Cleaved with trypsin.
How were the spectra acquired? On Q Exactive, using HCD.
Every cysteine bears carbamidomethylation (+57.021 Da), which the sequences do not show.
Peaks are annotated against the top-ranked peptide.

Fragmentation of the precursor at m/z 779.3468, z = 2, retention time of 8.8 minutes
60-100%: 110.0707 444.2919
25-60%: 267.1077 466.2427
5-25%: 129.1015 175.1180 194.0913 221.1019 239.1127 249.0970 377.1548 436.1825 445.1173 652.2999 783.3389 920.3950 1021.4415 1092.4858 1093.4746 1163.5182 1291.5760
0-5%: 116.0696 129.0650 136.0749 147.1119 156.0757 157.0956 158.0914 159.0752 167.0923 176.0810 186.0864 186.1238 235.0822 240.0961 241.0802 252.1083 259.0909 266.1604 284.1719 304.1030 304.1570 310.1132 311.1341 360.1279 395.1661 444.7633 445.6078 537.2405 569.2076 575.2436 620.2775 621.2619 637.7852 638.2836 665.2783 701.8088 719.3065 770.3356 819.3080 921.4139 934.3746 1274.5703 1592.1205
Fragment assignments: [(175.1180, "y1"), (466.2427, "y4"), (652.2999, "y6"), (783.3389, "y7"), (920.3950, "y8"), (1021.4415, "y9"), (1092.4858, "y10"), (1163.5182, "y11"), (1291.5760, "y12"), (267.1077, "b2"), (395.1661, "b3"), (537.2405, "b5"), (638.2836, "b6"), (575.2436, "b11++"), (158.0914, "y1-NH3"), (1274.5703, "y12-NH3"), (637.7852, "y12-NH3++"), (701.8088, "y13-H2O++"), (249.0970, "b2-H2O"), (377.1548, "b3-H2O"), (620.2775, "b6-H2O"), (621.2619, "b6-NH3"), (239.1127, "a2"), (770.3356, "precursor-H2O++"), (110.0707, "Imm-H"), (136.0749, "Imm-Y")]
ID: HEQAATHMADGYAR (confidence 99%)
Modifications: none; Chemical formula: C64H96N22O22S; Monoisotopic mass: 1556.6790 Da; Matched intensity: 58%; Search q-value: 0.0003; Neutral mass: 1556.679 Da; Order not shown by the fragments: H1-E2, A9-D10, Y12-A13